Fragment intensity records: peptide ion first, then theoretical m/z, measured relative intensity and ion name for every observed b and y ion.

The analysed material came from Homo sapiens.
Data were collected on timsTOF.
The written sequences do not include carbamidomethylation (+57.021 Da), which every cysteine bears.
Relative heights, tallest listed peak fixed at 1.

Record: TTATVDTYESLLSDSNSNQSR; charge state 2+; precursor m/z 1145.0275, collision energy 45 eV
<peaks>
- 994.418 1.00 = y9
- 1107.503 0.77 = y10
- 1307.619 0.67 = y12
- 375.187 0.65 = b4
- 1295.637 0.65 = b12
- 690.330 0.61 = b7
- 907.386 0.58 = y8
- 792.359 0.55 = y7
- 589.283 0.51 = b6
- 705.327 0.51 = y6
- 591.284 0.42 = y5
- 1220.587 0.37 = y11
- 1382.669 0.21 = b13
</peaks>

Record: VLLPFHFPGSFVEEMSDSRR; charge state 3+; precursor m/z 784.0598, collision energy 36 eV
<peaks>
- 1012.968 1.00 = y17^2
- 822.378 0.85 = y14^2
- 748.844 0.56 = y13^2
- 890.907 0.53 = y15^2
- 964.441 0.42 = y16^2
- 209.630 0.42 = y3^2
- 621.837 0.36 = b11^2
- 700.317 0.30 = y12^2
- 1069.510 0.30 = y18^2
- 854.492 0.24 = b7
- 423.297 0.23 = b4
- 533.279 0.19 = y4
- 570.365 0.18 = b5
- 707.424 0.17 = b6
- 418.252 0.16 = y3
- 671.806 0.15 = y11^2
- 326.244 0.12 = b3
- 620.311 0.10 = y5
- 880.394 0.09 = y7
- 751.352 0.08 = y6
- 213.160 0.07 = b2
- 1009.437 0.07 = y8
</peaks>

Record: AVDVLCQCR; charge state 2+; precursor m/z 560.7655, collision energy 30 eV
<peaks>
- 736.323 1.00 = y5
- 950.418 0.75 = y7
- 385.208 0.39 = b4
- 623.239 0.32 = y4
- 835.391 0.29 = y6
- 286.140 0.28 = b3
- 498.292 0.28 = b5
- 463.208 0.25 = y3
- 786.381 0.24 = b7
- 946.412 0.18 = b8
- 335.150 0.17 = y2
- 658.323 0.12 = b6
</peaks>

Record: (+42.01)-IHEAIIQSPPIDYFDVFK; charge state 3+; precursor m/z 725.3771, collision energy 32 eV
<peaks>
- 360.208 1.00 = b6^2
- 620.816 0.94 = y10^2
- 678.862 0.94 = b12^2
- 422.203 0.64 = b3
- 424.237 0.61 = b7^2
- 1143.572 0.59 = y9
- 934.499 0.56 = b8
- 818.408 0.55 = y6
- 467.753 0.53 = b8^2
- 493.241 0.51 = b4
- 606.325 0.48 = b5
- 933.435 0.45 = y7
- 393.250 0.45 = y3
- 719.409 0.41 = b6
- 1240.625 0.40 = y10
- 572.290 0.37 = y9^2
- 847.467 0.36 = b7
- 564.806 0.33 = b10^2
- 1046.519 0.31 = y8
- 655.345 0.26 = y5
</peaks>

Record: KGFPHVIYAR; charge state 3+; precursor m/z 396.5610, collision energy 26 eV
<peaks>
- 379.719 1.00 = y6^2
- 522.303 0.81 = y4
- 530.290 0.63 = y9^2
- 855.484 0.63 = y7
- 430.245 0.51 = b4
- 428.245 0.50 = y7^2
- 246.156 0.36 = y2
- 758.431 0.36 = y6
- 621.372 0.34 = y5
- 409.219 0.32 = y3
- 567.304 0.27 = b5
</peaks>

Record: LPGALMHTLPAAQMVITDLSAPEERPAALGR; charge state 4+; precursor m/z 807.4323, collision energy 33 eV
<peaks>
- 848.455 1.00 = y16^2
- 583.817 0.90 = y11^2
- 651.355 0.71 = b13^2
- 963.509 0.59 = y18^2
- 873.476 0.54 = b17^2
- 467.763 0.52 = b9^2
- 822.952 0.49 = b16^2
- 741.389 0.48 = y14^2
- 716.876 0.45 = b14^2
- 791.913 0.45 = y15^2
- 551.807 0.40 = b11^2
- 683.875 0.35 = y13^2
- 627.333 0.32 = y12^2
- 587.326 0.31 = b12^2
- 897.989 0.29 = y17^2
- 934.518 0.29 = b9
- 1031.047 0.27 = b20^2
- 1063.057 0.26 = y20^2
- 1147.102 0.26 = y22^2
- 1027.539 0.25 = y19^2
- 487.299 0.25 = y5
- 1066.566 0.25 = b21^2
- 548.299 0.24 = y10^2
- 1444.760 0.23 = y27^2
- 1173.645 0.23 = b12
- 821.434 0.22 = b8
- 766.410 0.20 = b15^2
- 930.989 0.20 = b18^2
- 1508.789 0.18 = y29^2
- 1531.812 0.13 = b15
</peaks>

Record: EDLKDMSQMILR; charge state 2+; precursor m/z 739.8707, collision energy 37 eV
<peaks>
- 401.287 1.00 = y3
- 993.486 0.82 = y8
- 245.077 0.67 = b2
- 819.355 0.65 = b7
- 358.161 0.65 = b3
- 732.323 0.57 = b6
- 660.386 0.56 = y5
- 947.414 0.55 = b8
- 486.256 0.51 = b4
- 747.418 0.50 = y6
- 1191.538 0.47 = b10
- 601.283 0.46 = b5
- 1078.454 0.45 = b9
- 1121.581 0.40 = y9
- 878.459 0.34 = y7
- 1234.665 0.25 = y10
</peaks>

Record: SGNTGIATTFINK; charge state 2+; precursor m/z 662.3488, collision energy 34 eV
<peaks>
- 794.441 1.00 = y7
- 964.546 0.56 = y9
- 360.151 0.40 = b4
- 259.104 0.25 = b3
- 261.156 0.23 = y2
- 530.257 0.21 = b6
- 1065.594 0.19 = y10
- 907.525 0.16 = y8
- 601.294 0.15 = b7
- 417.173 0.15 = b5
- 521.308 0.13 = y4
- 702.342 0.13 = b8
- 374.240 0.12 = y3
- 723.404 0.10 = y6
- 622.356 0.09 = y5
- 1179.637 0.09 = y11
- 950.458 0.07 = b10
</peaks>